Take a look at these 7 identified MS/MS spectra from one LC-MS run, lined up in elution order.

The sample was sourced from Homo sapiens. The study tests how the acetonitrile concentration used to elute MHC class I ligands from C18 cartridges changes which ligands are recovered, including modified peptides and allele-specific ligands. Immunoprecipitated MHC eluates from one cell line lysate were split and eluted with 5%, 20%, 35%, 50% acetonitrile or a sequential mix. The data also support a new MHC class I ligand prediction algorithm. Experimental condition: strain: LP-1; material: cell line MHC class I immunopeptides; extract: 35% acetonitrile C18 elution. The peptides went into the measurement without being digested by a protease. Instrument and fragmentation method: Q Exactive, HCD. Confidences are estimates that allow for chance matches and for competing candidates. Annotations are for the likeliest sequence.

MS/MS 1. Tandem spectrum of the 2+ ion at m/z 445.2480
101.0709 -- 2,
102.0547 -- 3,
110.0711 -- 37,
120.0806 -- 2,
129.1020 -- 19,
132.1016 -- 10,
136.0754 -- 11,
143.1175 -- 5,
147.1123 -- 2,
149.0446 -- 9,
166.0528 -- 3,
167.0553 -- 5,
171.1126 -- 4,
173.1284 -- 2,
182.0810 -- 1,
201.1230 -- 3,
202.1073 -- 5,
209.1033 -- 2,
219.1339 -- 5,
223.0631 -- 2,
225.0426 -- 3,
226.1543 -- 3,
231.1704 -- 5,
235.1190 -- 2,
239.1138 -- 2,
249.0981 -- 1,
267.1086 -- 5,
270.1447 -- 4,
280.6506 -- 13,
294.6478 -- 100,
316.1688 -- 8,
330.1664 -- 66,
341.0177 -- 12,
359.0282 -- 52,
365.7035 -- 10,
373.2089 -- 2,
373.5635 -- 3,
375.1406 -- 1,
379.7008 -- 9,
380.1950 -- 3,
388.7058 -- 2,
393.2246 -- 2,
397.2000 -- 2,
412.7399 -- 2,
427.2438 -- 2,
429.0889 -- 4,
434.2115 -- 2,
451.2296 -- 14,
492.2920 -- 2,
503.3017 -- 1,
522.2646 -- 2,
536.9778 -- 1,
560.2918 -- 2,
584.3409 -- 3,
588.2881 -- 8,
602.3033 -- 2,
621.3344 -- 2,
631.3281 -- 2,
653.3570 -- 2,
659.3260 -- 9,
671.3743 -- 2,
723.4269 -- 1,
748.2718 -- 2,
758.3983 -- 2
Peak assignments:
y1 +L 132.1016
y2 +V 231.1704
b2 +HE 267.1086
b3 +I 380.1950
b4 +A 451.2296
b5 +H 588.2881
b5²⁺ 294.6478
b6 +A 659.3260
b6²⁺ 330.1664
b7 +V 758.3983
b7²⁺ 379.7008
b2-H2O 249.0981
a2 239.1138
a5 560.2918
a6 631.3281
AV-CO internal 143.1175
AV internal 171.1126
AH internal 209.1033
IAHA internal 393.2246
imm E 102.0547
imm H 110.0711
Suggested sequence: HEIAHAVL
Estimated confidence: secure, 98%
Modified residues: none | Theoretical neutral mass: 888.4818 Da | Bonds covered: 6 of 7 | Protein: Metalloendopeptidase OMA1, mitochondrial (OMA1, Q96E52) | Residues: 327-334

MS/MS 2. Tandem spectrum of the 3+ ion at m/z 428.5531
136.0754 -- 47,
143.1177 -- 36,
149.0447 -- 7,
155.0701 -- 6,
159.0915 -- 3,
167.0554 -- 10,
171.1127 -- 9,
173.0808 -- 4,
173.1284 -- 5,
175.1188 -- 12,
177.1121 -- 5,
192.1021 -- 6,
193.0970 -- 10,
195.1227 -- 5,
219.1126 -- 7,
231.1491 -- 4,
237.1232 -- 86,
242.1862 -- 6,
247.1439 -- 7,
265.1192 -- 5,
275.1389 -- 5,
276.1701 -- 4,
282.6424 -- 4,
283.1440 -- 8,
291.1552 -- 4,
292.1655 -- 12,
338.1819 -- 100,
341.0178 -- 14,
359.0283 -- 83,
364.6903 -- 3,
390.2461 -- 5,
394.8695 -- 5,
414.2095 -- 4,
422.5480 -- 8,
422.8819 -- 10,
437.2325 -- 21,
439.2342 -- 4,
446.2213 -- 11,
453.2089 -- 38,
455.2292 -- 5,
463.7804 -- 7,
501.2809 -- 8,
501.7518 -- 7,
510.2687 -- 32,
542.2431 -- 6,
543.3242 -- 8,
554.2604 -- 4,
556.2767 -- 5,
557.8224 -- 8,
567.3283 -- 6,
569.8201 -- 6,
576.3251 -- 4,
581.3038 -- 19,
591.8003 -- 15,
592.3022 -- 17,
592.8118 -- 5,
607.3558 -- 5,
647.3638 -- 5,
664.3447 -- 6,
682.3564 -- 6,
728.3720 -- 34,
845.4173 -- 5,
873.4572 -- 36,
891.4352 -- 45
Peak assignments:
y1 +R 175.1188
y2 +Y 338.1819
y3 +D 453.2089
y4 +K 581.3038
y4²⁺ 291.1552
y5 +F 728.3720
y5²⁺ 364.6903
y6 +Y 891.4352
y6²⁺ 446.2213
y7²⁺ +K 510.2687
y8²⁺ +Y 591.8003
y8³⁺ 394.8695
b2 +TY 265.1192
b4 +KY 556.2767
y4-NH3²⁺ 282.6424
y7-NH3²⁺ 501.7518
a2 237.1232
p-H2O³⁺ 422.5480
FK internal 276.1701
YK internal 292.1655
KYF internal 439.2342
YKY internal 455.2292
YFKD internal 554.2604
KYFK internal 567.3283
imm Y 136.0754
p-H2O³⁺ 13C 422.8819
y8²⁺ 13C 592.3022
Suggested sequence: TYKYFKDYR
Estimated confidence: secure, 99%
Modified residues: none | Theoretical neutral mass: 1282.6346 Da | Bonds covered: 8 of 8 | Protein: Mitochondrial import inner membrane translocase subunit TIM50 (TIMM50, Q3ZCQ8) | Residues: 115-123

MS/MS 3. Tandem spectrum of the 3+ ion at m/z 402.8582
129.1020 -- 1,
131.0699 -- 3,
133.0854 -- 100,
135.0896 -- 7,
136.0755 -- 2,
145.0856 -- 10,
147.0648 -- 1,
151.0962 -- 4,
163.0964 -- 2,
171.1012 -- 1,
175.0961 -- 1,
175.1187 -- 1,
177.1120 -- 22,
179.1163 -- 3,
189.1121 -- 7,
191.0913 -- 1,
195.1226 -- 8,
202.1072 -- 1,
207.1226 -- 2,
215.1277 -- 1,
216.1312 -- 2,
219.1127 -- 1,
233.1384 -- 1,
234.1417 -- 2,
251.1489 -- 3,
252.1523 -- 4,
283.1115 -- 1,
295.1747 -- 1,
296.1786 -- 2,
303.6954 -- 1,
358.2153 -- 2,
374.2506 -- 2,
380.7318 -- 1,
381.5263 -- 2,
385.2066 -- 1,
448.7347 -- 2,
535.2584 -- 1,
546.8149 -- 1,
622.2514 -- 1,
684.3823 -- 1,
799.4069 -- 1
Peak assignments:
y1 +R 175.1187
y3 +AK 374.2506
y5 +YF 684.3823
y6 +D 799.4069
y7²⁺ +P 448.7347
y3-NH3²⁺ 179.1163
b5-CH4SO 622.2514
a2 283.1115
p-CH4SO³⁺ 381.5263
imm Y 136.0755
Suggested sequence: M(+15.99)YPDYFAKR
Estimated confidence: probable, 90%
Modified residues: oxidation on M1 | Theoretical neutral mass: 1205.5539 Da | Bonds covered: 5 of 8 | Protein: NADH dehydrogenase [ubiquinone] 1 beta subcomplex subunit 9 (NDUFB9, Q9Y6M9) | Residues: 114-122

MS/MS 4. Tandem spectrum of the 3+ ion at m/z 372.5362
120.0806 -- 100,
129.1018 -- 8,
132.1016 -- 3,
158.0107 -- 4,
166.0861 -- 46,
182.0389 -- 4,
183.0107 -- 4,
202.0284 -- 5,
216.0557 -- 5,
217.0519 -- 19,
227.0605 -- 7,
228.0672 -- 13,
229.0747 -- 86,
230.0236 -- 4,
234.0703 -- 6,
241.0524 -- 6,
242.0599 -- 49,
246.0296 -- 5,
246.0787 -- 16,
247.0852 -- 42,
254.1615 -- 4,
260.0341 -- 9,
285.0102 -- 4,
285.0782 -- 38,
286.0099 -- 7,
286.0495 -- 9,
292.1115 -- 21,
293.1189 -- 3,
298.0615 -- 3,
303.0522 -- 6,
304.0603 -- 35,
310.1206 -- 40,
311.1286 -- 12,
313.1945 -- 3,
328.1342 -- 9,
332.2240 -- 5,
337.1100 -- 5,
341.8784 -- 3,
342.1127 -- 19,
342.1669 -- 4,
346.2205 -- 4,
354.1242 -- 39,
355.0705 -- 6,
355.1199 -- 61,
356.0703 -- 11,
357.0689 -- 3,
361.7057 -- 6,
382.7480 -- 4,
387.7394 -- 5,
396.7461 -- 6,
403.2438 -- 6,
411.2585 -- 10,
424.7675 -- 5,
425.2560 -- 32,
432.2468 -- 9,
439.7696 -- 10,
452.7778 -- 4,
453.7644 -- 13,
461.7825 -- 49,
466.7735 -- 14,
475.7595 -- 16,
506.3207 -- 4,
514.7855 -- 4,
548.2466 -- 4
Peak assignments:
y1 +F 166.0861
y8²⁺ 514.7855
b6²⁺ 361.7057
b8²⁺ +LD 475.7595
a3 313.1945
imm F 120.0806
Suggested sequence: SPRQPRLDF
Estimated confidence: probable, 90%
Modified residues: none | Theoretical neutral mass: 1114.5883 Da | Bonds covered: 3 of 8 | Protein: Transcription factor E2F7 (E2F7, Q96AV8) | Residues: 13-21

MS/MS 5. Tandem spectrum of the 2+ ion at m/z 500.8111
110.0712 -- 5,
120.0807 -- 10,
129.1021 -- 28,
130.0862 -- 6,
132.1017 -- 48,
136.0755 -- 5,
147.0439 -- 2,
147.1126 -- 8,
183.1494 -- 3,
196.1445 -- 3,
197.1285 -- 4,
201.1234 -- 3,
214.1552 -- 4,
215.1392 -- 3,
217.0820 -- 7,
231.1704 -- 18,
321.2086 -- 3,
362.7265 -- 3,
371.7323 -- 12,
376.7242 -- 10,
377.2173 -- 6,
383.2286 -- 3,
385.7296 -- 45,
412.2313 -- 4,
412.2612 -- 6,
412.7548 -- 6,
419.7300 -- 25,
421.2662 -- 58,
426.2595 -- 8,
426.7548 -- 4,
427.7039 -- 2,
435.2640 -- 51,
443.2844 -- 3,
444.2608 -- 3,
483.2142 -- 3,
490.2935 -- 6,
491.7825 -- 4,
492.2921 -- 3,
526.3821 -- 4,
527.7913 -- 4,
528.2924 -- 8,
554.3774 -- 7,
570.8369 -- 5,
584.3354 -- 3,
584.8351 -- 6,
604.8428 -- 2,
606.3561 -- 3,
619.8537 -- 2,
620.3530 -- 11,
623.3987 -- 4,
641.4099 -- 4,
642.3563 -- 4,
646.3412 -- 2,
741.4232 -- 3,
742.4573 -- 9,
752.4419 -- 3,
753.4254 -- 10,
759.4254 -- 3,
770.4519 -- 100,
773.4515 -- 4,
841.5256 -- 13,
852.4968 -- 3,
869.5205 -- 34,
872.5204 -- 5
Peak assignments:
y1 +L 132.1017
y2 +V 231.1704
y7 773.4515
y8 +V 872.5204
b5 554.3774
b6 +S 641.4099
b6²⁺ 321.2086
b7 +E 770.4519
b7²⁺ 385.7296
b8 +V 869.5205
b8²⁺ 435.2640
b6-H2O 623.3987
b7-H2O 752.4419
b7-NH3 753.4254
b7-H2O²⁺ 376.7242
b7-NH3²⁺ 377.2173
b8-NH3 852.4968
b8-H2O²⁺ 426.2595
b8-NH3²⁺ 426.7548
a5 526.3821
a7 742.4573
a8 841.5256
IS internal 201.1234
SE internal 217.0820
Suggested sequence: KVRGISEVL
Estimated confidence: secure, 99%
Modified residues: none | Theoretical neutral mass: 999.6077 Da | Bonds covered: 6 of 8 | Protein: Mitofusin-2 (MFN2, O95140) | Residues: 84-92

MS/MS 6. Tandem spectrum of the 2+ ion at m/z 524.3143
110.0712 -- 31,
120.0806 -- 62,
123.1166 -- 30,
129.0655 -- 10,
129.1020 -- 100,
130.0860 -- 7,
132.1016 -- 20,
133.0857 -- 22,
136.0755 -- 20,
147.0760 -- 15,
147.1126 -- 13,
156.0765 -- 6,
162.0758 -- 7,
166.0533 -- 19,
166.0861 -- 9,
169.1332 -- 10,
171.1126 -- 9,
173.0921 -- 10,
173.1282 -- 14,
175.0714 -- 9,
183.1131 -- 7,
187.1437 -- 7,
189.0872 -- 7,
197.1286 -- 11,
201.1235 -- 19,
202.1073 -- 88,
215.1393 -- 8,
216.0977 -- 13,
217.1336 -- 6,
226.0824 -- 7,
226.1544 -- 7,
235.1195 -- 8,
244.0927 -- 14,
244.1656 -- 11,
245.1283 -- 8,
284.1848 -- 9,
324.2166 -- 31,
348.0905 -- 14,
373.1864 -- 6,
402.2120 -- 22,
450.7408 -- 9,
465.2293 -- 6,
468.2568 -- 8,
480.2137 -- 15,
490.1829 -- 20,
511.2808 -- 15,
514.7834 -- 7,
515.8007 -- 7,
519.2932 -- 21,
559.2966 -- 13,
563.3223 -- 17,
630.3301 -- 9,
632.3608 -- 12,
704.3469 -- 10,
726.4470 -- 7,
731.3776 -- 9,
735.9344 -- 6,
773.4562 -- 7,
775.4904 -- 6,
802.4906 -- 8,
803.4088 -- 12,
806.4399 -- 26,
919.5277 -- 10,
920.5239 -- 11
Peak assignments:
y1 +K 147.1126
y4 +PFQ 519.2932
y7 +SSL 806.4399
y8 +L 919.5277
b7 773.4562
y1-H2O 129.1020
y1-NH3 130.0860
p-NH3²⁺ 515.8007
imm F 120.0806
y8 13C 920.5239
Suggested sequence: KLSSLPFQK
Estimated confidence: secure, 99%
Modified residues: none | Theoretical neutral mass: 1046.6124 Da | Bonds covered: 5 of 8 | Protein: Nuclear transport factor 2 (NUTF2, P61970) | Residues: 55-63

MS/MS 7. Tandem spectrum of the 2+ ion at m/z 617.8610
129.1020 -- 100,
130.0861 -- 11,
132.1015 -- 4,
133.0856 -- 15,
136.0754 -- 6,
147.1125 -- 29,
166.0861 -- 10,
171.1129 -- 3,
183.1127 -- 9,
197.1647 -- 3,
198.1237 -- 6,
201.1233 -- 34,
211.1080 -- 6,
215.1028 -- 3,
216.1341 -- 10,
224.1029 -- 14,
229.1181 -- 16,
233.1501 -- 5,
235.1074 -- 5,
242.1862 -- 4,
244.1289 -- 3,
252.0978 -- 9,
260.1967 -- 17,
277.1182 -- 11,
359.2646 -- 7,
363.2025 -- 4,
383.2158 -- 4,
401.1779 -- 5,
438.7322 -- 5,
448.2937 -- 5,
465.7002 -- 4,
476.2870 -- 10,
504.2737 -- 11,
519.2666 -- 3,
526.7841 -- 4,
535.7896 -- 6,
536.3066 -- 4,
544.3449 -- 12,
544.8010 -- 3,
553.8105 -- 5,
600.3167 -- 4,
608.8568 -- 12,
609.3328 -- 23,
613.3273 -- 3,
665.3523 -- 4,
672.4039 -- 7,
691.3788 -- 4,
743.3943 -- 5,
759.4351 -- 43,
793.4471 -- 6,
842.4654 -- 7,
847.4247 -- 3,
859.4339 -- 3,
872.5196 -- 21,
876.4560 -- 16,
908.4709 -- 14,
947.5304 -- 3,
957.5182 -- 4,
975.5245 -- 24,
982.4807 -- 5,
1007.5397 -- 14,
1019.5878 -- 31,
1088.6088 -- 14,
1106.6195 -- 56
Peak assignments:
y1 +K 147.1125
y2 +L 260.1967
y3 +V 359.2646
y5 +GQ 544.3449
y6 +Q 672.4039
y7 +S 759.4351
y8 +L 872.5196
y9 +F 1019.5878
y10 +S 1106.6195
y10²⁺ 553.8105
b2 +KS 216.1341
b3 +F 363.2025
b4 +L 476.2870
b6 +SQ 691.3788
b8 +GQ 876.4560
b8²⁺ 438.7322
b9 +V 975.5245
b10 +L 1088.6088
y1-H2O 129.1020
y1-NH3 130.0861
y2-H2O 242.1862
b2-H2O 198.1237
b8-NH3 859.4339
b9-H2O 957.5182
a4 448.2937
a9 947.5304
p-H2O²⁺ 608.8568
LS-H2O internal 183.1127
LS internal 201.1233
SF internal 235.1074
SQGQ internal 401.1779
Suggested sequence: KSFLSQGQVLK
Estimated confidence: secure, 99%
Modified residues: none | Theoretical neutral mass: 1233.7081 Da | Bonds covered: 9 of 10 | Protein: ATP synthase peripheral stalk subunit OSCP, mitochondrial (ATP5PO, P48047) | Residues: 162-172
Probable co-eluting peptide: EVVDKKIEEF (2+), giving y1 166.0861, b2 229.1181, y5 665.3523, y6 793.4471, y7 908.4709, y8 1007.5397